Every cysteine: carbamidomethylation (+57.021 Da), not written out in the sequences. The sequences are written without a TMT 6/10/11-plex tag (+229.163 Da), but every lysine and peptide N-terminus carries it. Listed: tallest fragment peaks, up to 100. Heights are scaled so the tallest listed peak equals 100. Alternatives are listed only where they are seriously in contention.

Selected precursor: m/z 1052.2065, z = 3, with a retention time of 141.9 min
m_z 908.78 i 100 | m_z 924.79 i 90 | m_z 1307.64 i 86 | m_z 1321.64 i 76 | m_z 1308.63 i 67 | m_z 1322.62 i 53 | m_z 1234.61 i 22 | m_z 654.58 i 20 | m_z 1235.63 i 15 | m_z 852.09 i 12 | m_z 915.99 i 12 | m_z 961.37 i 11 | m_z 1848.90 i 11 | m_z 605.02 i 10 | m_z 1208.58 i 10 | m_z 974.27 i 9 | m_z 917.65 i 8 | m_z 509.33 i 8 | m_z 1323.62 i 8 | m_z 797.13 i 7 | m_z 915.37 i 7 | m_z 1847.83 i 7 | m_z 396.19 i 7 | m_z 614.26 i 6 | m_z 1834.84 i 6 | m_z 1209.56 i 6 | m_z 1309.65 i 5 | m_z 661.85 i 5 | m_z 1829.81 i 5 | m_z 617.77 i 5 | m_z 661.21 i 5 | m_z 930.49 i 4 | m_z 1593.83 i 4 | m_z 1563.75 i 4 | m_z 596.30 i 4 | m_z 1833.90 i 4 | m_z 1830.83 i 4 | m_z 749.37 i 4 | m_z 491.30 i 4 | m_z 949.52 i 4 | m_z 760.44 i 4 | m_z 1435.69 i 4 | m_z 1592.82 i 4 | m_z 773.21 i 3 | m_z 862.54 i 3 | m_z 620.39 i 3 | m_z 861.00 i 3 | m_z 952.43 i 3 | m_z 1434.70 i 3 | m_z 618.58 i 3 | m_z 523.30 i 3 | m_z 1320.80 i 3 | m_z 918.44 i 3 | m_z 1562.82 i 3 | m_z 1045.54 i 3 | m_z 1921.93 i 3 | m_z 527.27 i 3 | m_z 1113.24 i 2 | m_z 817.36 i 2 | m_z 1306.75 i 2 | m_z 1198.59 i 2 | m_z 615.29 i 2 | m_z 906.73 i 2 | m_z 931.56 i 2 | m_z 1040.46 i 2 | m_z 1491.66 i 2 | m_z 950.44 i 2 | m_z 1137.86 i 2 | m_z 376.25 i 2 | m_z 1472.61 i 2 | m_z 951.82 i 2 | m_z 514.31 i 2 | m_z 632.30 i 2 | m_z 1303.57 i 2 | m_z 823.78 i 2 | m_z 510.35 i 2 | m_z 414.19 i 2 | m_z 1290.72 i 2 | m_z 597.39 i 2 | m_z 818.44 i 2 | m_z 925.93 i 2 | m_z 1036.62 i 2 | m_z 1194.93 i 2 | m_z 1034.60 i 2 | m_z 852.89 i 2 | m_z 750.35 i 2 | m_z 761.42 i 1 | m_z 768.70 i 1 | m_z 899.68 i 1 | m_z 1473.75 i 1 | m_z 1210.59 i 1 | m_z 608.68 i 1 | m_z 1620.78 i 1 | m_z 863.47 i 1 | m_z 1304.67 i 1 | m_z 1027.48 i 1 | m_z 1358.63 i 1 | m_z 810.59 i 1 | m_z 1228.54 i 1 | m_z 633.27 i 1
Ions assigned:
ion	m/z
b16-H2O++	908.78
y16++	924.79
b10	1307.64
y10	1321.64
b10 M+1	1308.63
y10 M+1	1322.62
y9	1234.61
b10++	654.58
y9 M+1	1235.63
b15-H2O++	852.09
b17++	961.37
b9++	605.02
b9	1208.58
y17++	974.27
b16++	917.65
y13++	797.13
y16	1847.83
b4-H2O	614.26
b9 M+1	1209.56
y9++	617.77
b7	930.49
y13 M+1	1593.83
b16	1833.90
y4	749.37
y2	491.30
y6	949.52
b5	760.44
y13	1592.82
y5	862.54
y3	620.39
b15++	861.00
y11	1434.70
b13	1562.82
b8	1045.54
y19++	1113.24
b6	817.36
b4-H2O M+1	615.29
b12	1491.66
y6 M+1	950.44
y1	376.25
b4	632.30
y4 M+1	750.35
b5 M+1	761.42
y5 M+1	863.47
Top candidate: TEATQGLDYVPSAGTISPTSSLEEDK [99%]
Modifications: only the fixed ones
Mass error: +0.2 ppm
Matched intensity: 80%
Bond coverage: 18 of 25
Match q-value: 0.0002
Protein: Microtubule-associated protein 1A (MAP1A, P78559)
Species: Homo sapiens
Observed mass: 3153.598 Da
Residues the ladder does not order: T1-T4, P11-S12, G14-T15, P18-S20

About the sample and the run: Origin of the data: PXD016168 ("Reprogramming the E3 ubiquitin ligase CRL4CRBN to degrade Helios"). Species sampled: Homo sapiens. Conditions of this sample: run type: fraction series; strain: Jurkat; material: cells; health: T-cell acute lymphoblastic leukemia cell line; time: 4 hours; tmt channels: vehicle (DMSO) x3, ALV1 1 µM, ALV2 1 µM; fraction: 5. The digesting enzyme was trypsin. Data were collected with CID fragmentation on Orbitrap Fusion Lumos. Fragment masses are of low resolution, good to about 0.5 m/z.